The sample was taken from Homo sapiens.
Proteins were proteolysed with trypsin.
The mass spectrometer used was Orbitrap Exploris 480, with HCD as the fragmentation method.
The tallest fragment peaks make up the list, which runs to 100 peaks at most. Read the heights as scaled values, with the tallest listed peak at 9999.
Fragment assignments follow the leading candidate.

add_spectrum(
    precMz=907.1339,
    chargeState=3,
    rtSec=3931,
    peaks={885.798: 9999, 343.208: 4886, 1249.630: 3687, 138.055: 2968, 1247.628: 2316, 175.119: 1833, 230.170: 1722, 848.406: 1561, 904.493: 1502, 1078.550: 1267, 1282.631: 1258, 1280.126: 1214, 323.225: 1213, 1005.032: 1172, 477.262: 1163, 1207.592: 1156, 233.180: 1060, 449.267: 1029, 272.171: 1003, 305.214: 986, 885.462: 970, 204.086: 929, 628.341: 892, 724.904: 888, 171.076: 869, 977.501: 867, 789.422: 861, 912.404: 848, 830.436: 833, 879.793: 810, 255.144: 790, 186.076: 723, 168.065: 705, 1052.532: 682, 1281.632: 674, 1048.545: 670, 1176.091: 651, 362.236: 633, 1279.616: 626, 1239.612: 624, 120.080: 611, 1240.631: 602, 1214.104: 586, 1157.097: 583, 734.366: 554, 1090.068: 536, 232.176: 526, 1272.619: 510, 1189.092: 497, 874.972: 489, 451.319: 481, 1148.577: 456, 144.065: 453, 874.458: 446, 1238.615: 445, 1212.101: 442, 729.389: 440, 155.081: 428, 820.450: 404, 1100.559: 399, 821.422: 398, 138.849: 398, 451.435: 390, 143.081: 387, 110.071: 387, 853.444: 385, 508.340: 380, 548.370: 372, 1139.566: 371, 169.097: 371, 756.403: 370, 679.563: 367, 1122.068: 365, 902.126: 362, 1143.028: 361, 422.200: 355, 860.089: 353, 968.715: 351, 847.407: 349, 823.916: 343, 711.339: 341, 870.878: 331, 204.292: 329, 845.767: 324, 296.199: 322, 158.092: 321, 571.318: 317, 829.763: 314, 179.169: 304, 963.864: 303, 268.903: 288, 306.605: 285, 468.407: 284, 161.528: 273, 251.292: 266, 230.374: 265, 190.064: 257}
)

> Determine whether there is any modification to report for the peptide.
Yes, the following: a TMTpro tag on the N-terminus, oxidation on M3 and a TMTpro tag on K9.

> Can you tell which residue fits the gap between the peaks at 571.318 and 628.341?
The gap amounts to 57.023; the matching residue is glycine (G) at residue mass 57.021.

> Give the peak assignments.
immonium F at 120.08, y1-NH3 at 158.09, y1 at 175.12, y2-NH3 at 255.14, y2 at 272.17, tag ion at 305.21, y3 at 343.21, b1 at 362.24, a2 at 449.27, b2 at 477.26, y5 at 571.32, y6 at 628.34, y7 at 729.39, b5-CH4SO at 734.37, y12++ at 820.45, b10++ at 821.42, y8 at 830.44, b6-CH4SO at 848.41, prec-CH4SO+++ at 885.80, y14++ at 904.49, b6 at 912.40, y9 at 977.50, y16++ at 1005.03, y17++ at 1048.55, y10 at 1078.55, y18-CH4SO++ at 1090.07, y18++ at 1122.07, b17++ at 1189.09, y11 at 1207.59

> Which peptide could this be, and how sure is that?
(+304.21)-GDM(+15.99)SSNPAK(+304.21)ETFTTGLDAPR, probability 0.99